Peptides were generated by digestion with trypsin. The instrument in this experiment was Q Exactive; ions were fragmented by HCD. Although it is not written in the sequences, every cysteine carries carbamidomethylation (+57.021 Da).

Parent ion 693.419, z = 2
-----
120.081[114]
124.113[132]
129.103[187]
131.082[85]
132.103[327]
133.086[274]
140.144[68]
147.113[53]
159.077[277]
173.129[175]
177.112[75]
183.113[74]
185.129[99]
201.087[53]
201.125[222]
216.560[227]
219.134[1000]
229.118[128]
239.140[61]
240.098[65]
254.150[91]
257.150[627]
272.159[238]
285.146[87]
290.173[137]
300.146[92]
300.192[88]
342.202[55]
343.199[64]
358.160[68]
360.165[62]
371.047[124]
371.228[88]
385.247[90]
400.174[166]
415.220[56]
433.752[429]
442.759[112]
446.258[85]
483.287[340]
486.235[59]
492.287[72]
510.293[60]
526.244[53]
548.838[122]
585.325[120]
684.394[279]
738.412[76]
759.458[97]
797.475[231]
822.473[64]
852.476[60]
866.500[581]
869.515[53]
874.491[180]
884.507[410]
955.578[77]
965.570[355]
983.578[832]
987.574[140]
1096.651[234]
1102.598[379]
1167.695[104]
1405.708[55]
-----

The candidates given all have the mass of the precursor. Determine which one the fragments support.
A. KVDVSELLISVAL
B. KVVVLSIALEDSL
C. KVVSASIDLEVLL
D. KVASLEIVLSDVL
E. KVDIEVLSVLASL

Choice E (KVDIEVLSVLASL). Matched b and y fragment ions: 4 for A, 3 for B, 1 for C, 2 for D and 14 for E.

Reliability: 0.99
Labelled peaks: 131.082 -> internal-AS-CO, 132.103 -> y1, 159.077 -> internal-AS, 185.129 -> internal-LA, 201.125 -> y2-H2O, 219.134 -> y2, 229.118 -> internal-DI, 272.159 -> y3-H2O, 290.173 -> y3, 300.192 -> internal-VLS, 342.202 -> internal-IEV, 343.199 -> b3, 358.160 -> internal-DIE, 371.228 -> internal-SVLA, 385.247 -> y4-H2O, 433.752 -> b8-H2O++, 442.759 -> b8++, 483.287 -> b9-H2O++, 492.287 -> b9++, 548.838 -> b10++, 585.325 -> b5, 684.394 -> b6, 797.475 -> b7, 866.500 -> b8-H2O, 884.507 -> b8, 955.578 -> a9, 965.570 -> b9-H2O, 983.578 -> b9, 1096.651 -> b10, 1167.695 -> b11